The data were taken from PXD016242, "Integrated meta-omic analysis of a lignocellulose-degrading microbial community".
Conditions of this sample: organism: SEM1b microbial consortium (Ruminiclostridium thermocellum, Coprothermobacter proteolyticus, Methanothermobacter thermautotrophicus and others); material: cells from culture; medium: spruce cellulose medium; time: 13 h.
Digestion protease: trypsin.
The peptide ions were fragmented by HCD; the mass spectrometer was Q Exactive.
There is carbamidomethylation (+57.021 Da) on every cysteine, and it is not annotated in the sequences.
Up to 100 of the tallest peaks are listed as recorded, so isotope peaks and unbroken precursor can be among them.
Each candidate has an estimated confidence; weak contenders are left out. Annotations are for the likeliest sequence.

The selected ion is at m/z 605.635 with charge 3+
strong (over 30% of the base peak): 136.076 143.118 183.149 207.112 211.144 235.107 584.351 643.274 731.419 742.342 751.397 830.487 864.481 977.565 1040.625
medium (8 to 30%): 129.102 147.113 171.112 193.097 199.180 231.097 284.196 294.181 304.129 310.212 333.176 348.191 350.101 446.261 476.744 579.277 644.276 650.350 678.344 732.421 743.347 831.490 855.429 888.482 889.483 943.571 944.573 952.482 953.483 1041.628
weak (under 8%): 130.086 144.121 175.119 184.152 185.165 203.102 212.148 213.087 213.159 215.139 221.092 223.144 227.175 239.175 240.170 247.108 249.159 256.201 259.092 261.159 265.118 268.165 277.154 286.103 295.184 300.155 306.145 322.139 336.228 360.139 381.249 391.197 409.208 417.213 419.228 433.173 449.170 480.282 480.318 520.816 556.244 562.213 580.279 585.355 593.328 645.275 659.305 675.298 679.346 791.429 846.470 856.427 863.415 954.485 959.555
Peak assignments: 147.113 [y1 +K] | 294.181 [y2 +F] | 409.208 [y3 +D] | 556.244 [y4 +M[Oxidation]] | 643.274 [y5 +S] | 322.139 [y5²⁺] | 742.342 [y6 +V] | 855.429 [y7 +L] | 952.482 [y8 +P] | 476.744 [y8²⁺] | 171.112 [b2 +GI] | 284.196 [b3 +L] | 863.415 [b8] | 129.102 [y1-H2O] | 130.086 [y1-NH3] | 277.154 [y2-NH3] | 391.197 [y3-H2O] | 579.277 [y5-CH4SO] | 678.344 [y6-CH4SO] | 791.429 [y7-CH4SO] | 888.482 [y8-CH4SO] | 143.118 [a2] | 256.201 [a3] | 310.212 [PLV internal] | 350.101 [SM[Oxidation]D internal] | 360.139 [TEE internal] | 449.170 [VSM[Oxidation]D internal] | 659.305 [PLVSM[Oxidation]D internal] | 136.076 [imm. Y] | 144.121 [a2 isotope] | 295.184 [y2 isotope] | 580.279 [y5-CH4SO isotope] | 644.276 [y5 isotope] | 645.275 [y5 2nd isotope] | 679.346 [y6-CH4SO isotope] | 743.347 [y6 isotope] | 856.427 [y7 isotope] | 889.483 [y8-CH4SO isotope] | 953.483 [y8 isotope] | 954.485 [y8 2nd isotope]
Putative IDs: {"GILGYTEEPLVSM[Oxidation]DFK": "confident"}
PTMs: oxidation on M13
Intensity explained: 42%
Cleavages seen: 10 of 15
From protein: Glyceraldehyde-3-phosphate dehydrogenase (gap, B5Y8H9)
Position in protein: 272-287
Organism: Coprothermobacter proteolyticus
Residues the ladder does not order: G1-I2, G4-E8